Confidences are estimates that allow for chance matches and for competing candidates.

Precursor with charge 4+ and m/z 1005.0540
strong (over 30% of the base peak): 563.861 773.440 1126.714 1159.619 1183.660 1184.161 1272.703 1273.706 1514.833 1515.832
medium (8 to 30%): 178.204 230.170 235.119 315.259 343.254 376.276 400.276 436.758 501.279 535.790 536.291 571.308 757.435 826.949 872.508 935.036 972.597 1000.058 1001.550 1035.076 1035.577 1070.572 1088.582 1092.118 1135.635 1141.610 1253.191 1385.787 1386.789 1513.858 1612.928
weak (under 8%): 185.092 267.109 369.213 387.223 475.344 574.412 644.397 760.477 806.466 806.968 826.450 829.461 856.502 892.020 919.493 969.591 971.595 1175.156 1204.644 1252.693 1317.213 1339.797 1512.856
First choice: [TMT6plex]-IGPFEVESALIEHPSIAESAVVSSPDPIRGEVVK[TMT6plex] (confident, 99%)
PTMs: a TMT 6/10/11-plex tag on the N-terminus and a TMT 6/10/11-plex tag on K34
Bond coverage: 21 of 33
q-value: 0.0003
Protein match: Acyl-coenzyme A synthetase ACSM3, mitochondrial (Acsm3, Q3UNX5)
Protein's organism: Mus musculus
Neutral mass: 4016.187 Da
Residues whose order the peaks leave open: P3-F4, P14-I16, A17-E18, S19-V21, S23-D26, P27-R29, G30-E31
Ion assignments: {"internal PS": 185.092, "whole tag": 230.170, "internal HP": 235.119, "internal EH": 267.109, "a1": 315.259, "b1": 343.254, "internal PSIA": 369.213, "y1": 376.276, "b2": 400.276, "y2": 475.344, "y8(2+)": 563.861, "y3": 574.412, "b4": 644.397, "y5": 760.477, "b5": 773.440, "y13(2+)": 806.466, "y13(2+) isotope": 806.968, "b13(2+)": 826.450, "b13(2+) isotope": 826.949, "b6": 872.508, "y33(4+)": 919.493, "y16(2+)": 935.036, "b7": 1001.550, "y18(2+)": 1035.076, "y18(2+) isotope": 1035.577, "b8-H2O": 1070.572, "b8": 1088.582, "y8": 1126.714, "b9-H2O": 1141.610, "b9": 1159.619, "y21-NH3(2+)": 1175.156, "y21(2+)": 1183.660, "b10": 1272.703, "b10 isotope": 1273.706, "b11": 1385.787, "b11 isotope": 1386.789, "y12": 1512.856, "y12 isotope": 1513.858, "b12": 1514.833, "b12 isotope": 1515.832}

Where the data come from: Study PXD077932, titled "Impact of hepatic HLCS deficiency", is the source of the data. This sample is of Mus musculus origin. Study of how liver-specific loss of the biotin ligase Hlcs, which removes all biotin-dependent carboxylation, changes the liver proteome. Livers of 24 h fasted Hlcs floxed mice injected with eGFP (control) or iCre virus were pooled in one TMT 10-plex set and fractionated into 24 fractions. Sample conditions: run type: fraction series; material: liver; genotype: Hlcs floxed; time: 24 h fasted; tmt mix: eGFP-injected control and iCre-injected Hlcs liver knockout; fraction: 3. The digesting enzyme was trypsin. Setup: Orbitrap Fusion Lumos, HCD.